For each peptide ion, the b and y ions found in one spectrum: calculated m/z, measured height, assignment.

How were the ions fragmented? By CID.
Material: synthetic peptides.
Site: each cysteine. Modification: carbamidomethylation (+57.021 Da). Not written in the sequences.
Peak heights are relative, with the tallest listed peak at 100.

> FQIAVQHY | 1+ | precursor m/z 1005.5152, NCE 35
824.441;100% [b7]
730.388;21% [y6]
617.304;16% [y5]
687.382;15% [b6]
559.324;13% [b5]
546.267;12% [y4]
319.140;9% [y2]
447.199;8% [y3]
460.255;6% [b4]
389.218;5% [b3]
858.447;1% [y7]

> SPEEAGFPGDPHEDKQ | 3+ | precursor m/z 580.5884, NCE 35
377.180;100% [y6++]
511.731;43% [y9++]
987.405;39% [b10]
718.304;17% [b7]
613.775;15% [y11++]
514.214;14% [b5]
753.353;13% [y6]
649.294;12% [y12++]
571.236;10% [b6]
713.815;10% [y13++]
778.337;10% [y14++]
519.241;8% [y4]
443.177;8% [b4]
463.204;8% [y8++]
328.654;7% [y5++]
1022.454;7% [y9]
797.344;6% [b15++]
314.135;4% [b3]
656.300;3% [y5]
390.198;3% [y3]
185.092;2% [b2]
275.171;2% [y2]
733.297;2% [b14++]
925.401;2% [y8]
611.262;2% [b12++]
585.265;1% [y10++]
815.357;1% [b8]
868.380;1% [y7]
872.378;1% [b9]
260.124;1% [y4++]
1169.522;1% [y10]
1226.544;1% [y11]
1297.581;1% [y12]
1221.517;1% [b12]

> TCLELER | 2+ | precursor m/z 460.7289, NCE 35
659.372;100% [y5]
262.086;36% [b2]
546.288;32% [y4]
417.246;14% [y3]
410.205;13% [y6++]
375.170;11% [b3]
504.212;6% [b4]
304.162;5% [y2]
175.119;4% [y1]
819.403;4% [y6]
746.339;2% [b6]
617.296;2% [b5]
330.190;1% [y5++]

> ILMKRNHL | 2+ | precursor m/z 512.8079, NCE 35
447.261;100% [b7++]
456.266;97% [y7++]
399.724;28% [y6++]
798.440;21% [y6]
667.400;10% [y5]
227.175;7% [b2]
334.204;7% [y5++]
486.311;6% [b4]
539.305;6% [y4]
756.455;3% [b6]
269.161;3% [y2]
383.204;2% [y3]
642.412;2% [b5]
893.514;2% [b7]
911.524;2% [y7]
270.156;1% [y4++]
358.216;1% [b3]

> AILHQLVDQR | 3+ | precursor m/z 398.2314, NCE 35
504.783;100% [y8++]
418.204;17% [y3]
185.128;15% [b2]
303.178;9% [y2]
445.758;7% [b8++]
517.273;7% [y4]
448.241;6% [y7++]
676.414;5% [b6]
561.325;5% [y9++]
338.711;4% [b6++]
282.169;3% [b5++]
259.140;2% [y4++]
563.330;2% [b5]
298.213;2% [b3]
509.788;1% [b9++]
758.416;1% [y6]
209.606;1% [y3++]
175.119;1% [y1]
630.357;1% [y5]
775.482;1% [b7]
435.271;1% [b4]
218.139;1% [b4++]
152.092;1% [y2++]

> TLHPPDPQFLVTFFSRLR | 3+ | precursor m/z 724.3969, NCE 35
910.496;100% [y15++]
755.930;23% [y12++]
352.198;11% [b3]
861.970;7% [y14++]
813.444;3% [y13++]
979.026;3% [y16++]
661.330;3% [b6]
707.404;2% [y11++]
999.036;1% [b17++]
747.393;1% [b13++]
288.203;1% [y2]
673.859;1% [b12++]
864.443;1% [b15++]
758.383;1% [b7]
449.251;1% [b4]
623.335;1% [b11++]
942.494;1% [b16++]
517.259;1% [b9++]
886.442;1% [b8]
531.336;1% [y4]
643.374;1% [y10++]
678.405;1% [y5]
926.521;1% [y7]
825.473;1% [y6]
1510.853;1% [y12]
215.139;1% [b2]
331.169;1% [b6++]
444.304;1% [y3]
1033.510;1% [b9]
546.303;1% [b5]
1025.589;1% [y8]
513.298;1% [y8++]
1285.742;1% [y10]
413.240;1% [y6++]
1035.568;1% [y17++]
463.764;1% [y7++]
266.172;1% [y4++]
222.656;1% [y3++]
1146.594;1% [b10]
225.129;1% [b4++]
1346.710;1% [b12]
1493.779;1% [b13]
1625.880;1% [y13]
1138.673;1% [y9]